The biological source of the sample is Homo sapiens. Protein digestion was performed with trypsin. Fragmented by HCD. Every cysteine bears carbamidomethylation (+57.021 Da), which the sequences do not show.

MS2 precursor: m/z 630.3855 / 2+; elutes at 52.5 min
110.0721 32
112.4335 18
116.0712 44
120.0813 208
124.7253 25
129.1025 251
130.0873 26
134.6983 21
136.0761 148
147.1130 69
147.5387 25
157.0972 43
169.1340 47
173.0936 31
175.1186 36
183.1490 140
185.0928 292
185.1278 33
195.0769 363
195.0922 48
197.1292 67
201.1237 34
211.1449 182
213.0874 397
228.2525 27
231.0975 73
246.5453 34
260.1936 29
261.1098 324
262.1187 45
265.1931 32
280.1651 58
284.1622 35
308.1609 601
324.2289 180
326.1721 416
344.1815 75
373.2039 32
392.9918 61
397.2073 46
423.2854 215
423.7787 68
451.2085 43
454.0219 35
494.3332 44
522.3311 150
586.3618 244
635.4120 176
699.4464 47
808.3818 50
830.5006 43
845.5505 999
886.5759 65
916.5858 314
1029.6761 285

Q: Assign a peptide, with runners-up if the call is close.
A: {"(ac)-TSLAPIIVYIK": "secure"}

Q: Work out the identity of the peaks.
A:
116.07: a1
129.10: y1-H2O
130.09: y1-NH3
136.08: immonium Y
147.11: y1
183.15: int(PI-CO)
185.13: int(LA)
201.12: int(SL)
211.14: int(PI)
213.09: b2-H2O
231.10: b2
260.19: y2
324.23: int(PII)
326.17: b3-H2O
344.18: b3
397.21: b4-H2O
522.33: y4
586.36: int(PIIVY)
635.41: y5
699.45: int(PIIVYI)
845.55: y7
916.59: y8
1029.68: y9

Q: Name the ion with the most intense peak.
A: Peak at m/z 845.5505, assigned y7: the last 7 residues (PIIVYIK), charge 1+.

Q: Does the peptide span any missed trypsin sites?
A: None.